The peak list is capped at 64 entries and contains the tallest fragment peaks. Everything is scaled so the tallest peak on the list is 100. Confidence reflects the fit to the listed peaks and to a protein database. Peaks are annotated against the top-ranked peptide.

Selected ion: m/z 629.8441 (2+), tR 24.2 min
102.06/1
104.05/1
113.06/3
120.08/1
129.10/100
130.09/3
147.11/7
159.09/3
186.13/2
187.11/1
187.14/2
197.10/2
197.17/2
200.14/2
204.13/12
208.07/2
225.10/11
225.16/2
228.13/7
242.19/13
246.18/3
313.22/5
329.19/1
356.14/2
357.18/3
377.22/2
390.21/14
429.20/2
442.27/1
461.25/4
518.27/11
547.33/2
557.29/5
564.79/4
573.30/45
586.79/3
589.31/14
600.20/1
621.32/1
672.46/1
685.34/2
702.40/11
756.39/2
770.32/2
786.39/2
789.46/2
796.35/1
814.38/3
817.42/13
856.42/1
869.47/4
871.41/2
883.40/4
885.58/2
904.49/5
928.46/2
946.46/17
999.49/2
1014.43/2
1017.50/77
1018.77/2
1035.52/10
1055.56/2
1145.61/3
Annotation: 147.11 is y1, 204.13 is y2, 390.21 is y3, 461.25 is y4, 518.27 is y5, 589.31 is y6, 702.40 is y7, 817.42 is y8, 946.46 is y9, 1017.50 is y10, 1145.61 is y11, 573.30 is y11++, 242.19 is b2, 313.22 is b3, 442.27 is b4, 557.29 is b5, 869.47 is b9, 1055.56 is b10, 129.10 is y1-H2O, 130.09 is y1-NH3, 186.13 is y2-H2O, 187.11 is y2-NH3, 928.46 is y9-H2O, 999.49 is y10-H2O, 564.79 is y11-NH3++, 225.16 is b2-NH3, 200.14 is internal KA, 357.18 is internal DIAG, 429.20 is internal AEDI, 102.06 is immonium E, 159.09 is immonium W
Possible peptides:
#1 IKAEDIAGAWGK	secure, 99%
Modifications: none
Calculated mass: 1257.6717 Da
Error: +1.5 ppm
Cleavages seen: 11 of 11
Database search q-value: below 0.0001
Protein: Hydroxymethylglutaryl-CoA synthase (MMP1211, Q6LXY3)
Protein's organism: Methanococcus maripaludis
Precursor neutral mass: 1257.674 Da

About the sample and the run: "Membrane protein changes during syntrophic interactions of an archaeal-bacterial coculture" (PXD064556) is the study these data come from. Species in the dataset: Nitratidesulfovibrio vulgaris str. Hildenborough and Methanococcus maripaludis S2. The sample: treatment: monoculture; material: whole cells; medium: CCMA medium, anaerobic, 37 °C; time: stationary phase. Digestion of the proteins employed trypsin. Fragmentation: HCD; instrument: Orbitrap Exploris 480.